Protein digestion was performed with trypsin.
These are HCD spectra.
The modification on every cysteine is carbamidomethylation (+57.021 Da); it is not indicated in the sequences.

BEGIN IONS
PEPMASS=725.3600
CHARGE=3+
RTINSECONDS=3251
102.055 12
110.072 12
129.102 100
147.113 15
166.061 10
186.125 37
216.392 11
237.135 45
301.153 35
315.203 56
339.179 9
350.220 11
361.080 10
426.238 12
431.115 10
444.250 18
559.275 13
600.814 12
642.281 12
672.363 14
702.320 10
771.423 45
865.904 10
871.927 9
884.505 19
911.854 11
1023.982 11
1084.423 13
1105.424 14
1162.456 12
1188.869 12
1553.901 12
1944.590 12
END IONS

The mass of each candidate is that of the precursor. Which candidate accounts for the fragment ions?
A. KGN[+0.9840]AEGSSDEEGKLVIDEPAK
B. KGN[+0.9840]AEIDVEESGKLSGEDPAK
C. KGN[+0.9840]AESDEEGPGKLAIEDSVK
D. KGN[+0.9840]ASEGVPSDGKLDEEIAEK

Choice A (KGN[+0.9840]AEGSSDEEGKLVIDEPAK).

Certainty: high, 90%
Fragment assignments: y1-H2O 129.102 | y3 315.203 | y7 771.423 | b2 186.125 | b3 301.153 | y8 884.505 | y4 444.250 | y1 147.113 | b11 1105.424 | y6 672.363 | y5 559.275 | b12 1162.456 | y4-H2O 426.238 | E immonium 102.055 | b14²⁺ 702.320 | b17²⁺ 865.904